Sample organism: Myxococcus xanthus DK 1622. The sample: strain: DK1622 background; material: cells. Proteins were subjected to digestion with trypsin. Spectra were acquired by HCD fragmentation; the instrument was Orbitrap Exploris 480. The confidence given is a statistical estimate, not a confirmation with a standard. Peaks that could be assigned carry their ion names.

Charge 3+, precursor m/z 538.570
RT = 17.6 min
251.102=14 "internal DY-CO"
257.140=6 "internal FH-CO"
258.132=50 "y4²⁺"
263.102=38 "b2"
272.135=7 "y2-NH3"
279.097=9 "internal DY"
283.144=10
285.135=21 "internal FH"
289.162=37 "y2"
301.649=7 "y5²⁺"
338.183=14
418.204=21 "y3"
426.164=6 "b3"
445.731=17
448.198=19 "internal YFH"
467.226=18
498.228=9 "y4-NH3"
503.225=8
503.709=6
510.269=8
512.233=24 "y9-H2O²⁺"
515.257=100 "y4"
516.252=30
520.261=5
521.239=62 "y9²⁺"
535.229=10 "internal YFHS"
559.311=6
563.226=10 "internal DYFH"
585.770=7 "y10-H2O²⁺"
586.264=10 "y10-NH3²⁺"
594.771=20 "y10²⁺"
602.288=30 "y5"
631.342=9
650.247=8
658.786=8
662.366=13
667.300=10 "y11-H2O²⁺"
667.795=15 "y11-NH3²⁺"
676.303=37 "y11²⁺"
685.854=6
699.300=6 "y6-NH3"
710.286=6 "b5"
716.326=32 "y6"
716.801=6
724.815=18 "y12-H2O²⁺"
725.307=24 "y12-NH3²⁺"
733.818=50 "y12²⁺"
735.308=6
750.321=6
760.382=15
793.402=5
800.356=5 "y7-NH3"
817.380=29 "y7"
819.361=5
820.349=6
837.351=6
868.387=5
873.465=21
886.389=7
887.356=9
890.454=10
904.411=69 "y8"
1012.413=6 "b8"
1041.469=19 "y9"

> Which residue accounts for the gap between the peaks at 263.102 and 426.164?
The separation is 163.062, consistent with tyrosine (Y) at residue mass 163.063.

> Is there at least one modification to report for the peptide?
None to report.

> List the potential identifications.
FDYFHSTNSPENR (prob. 99%)

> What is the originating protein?
Methionine--tRNA ligase (metG, Q1D8K2), residues 89 to 101.

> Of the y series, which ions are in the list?
y2, y3, y4, y5, y6, y7, y8, y9, y10, y11 and y12.

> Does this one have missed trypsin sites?
The peptide contains none.